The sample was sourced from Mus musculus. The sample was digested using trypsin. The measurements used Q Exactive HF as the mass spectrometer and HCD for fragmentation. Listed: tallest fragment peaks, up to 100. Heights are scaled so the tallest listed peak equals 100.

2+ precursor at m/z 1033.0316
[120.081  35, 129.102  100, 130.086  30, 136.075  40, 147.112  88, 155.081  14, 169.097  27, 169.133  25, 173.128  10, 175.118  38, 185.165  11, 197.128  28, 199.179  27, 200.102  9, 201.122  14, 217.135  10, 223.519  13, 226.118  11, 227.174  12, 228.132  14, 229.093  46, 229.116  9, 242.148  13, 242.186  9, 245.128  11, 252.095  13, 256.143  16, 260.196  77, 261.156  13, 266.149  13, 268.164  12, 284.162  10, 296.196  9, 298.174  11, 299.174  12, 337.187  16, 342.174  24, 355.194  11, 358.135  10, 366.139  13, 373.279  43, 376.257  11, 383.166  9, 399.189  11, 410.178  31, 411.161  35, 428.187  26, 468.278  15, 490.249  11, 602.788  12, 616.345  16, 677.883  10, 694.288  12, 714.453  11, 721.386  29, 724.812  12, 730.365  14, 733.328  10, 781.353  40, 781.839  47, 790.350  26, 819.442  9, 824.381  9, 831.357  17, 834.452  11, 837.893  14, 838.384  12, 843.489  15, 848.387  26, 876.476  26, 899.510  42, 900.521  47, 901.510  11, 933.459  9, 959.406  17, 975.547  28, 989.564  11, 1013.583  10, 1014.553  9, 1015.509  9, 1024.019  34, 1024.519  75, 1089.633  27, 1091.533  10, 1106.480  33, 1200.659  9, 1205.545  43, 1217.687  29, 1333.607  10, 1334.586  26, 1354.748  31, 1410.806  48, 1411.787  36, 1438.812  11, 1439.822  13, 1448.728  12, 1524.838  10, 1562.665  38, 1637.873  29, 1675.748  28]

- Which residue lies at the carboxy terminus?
  Lysine, i.e. K.

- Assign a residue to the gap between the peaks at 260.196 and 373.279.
  The step is 113.083; leucine or isoleucine (L/I) has residue mass 113.084 and matches it.

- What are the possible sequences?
    QAGGNPWHQFVENNLILK | 99%

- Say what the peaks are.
  m/z 147.11: y1 +K
m/z 260.20: y2 +L
m/z 373.28: y3 +I
m/z 714.45: y6 +NNL
m/z 843.49: y7 +E
m/z 1089.63: y9 +FV
m/z 1217.69: y10 +Q
m/z 1354.75: y11 +H
m/z 677.88: y11^2
m/z 1637.87: y13 +PW
m/z 819.44: y13^2
m/z 876.48: y14^2 +N
m/z 200.10: b2 +QA
m/z 428.19: b5 +GGN
m/z 848.39: b8 +PWH
m/z 733.33: b13^2
m/z 790.35: b14^2 +N
m/z 129.10: y1-18
m/z 130.09: y1-17
m/z 242.19: y2-18
m/z 1200.66: y10-17
m/z 410.18: b5-18
m/z 411.16: b5-17
m/z 694.29: b7-17
m/z 831.36: b8-17
m/z 959.41: b9-17
m/z 1106.48: b10-17
m/z 1205.55: b11-17
m/z 602.79: b11-18^2
m/z 1333.61: b12-18
m/z 1334.59: b12-17
m/z 724.81: b13-17^2
m/z 1562.67: b14-17
m/z 781.35: b14-18^2
m/z 781.84: b14-17^2
m/z 1675.75: b15-17
m/z 837.89: b15-18^2
m/z 838.38: b15-17^2
m/z 1024.02: prec-18^2
m/z 1024.52: prec-17^2
m/z 199.18: internal-LI-28
m/z 201.12: internal-VE-28
m/z 227.17: internal-LI
m/z 228.13: internal-NL
m/z 229.09: internal-NN
m/z 229.12: internal-VE
m/z 342.17: internal-NNL
m/z 358.14: internal-ENN
m/z 120.08: F immonium

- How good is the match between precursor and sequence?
  Calc. m/z 1033.0343, error -2.6 ppm.

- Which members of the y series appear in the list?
  y1, y2, y3, y6, y7, y9, y10, y11, y13 and y14.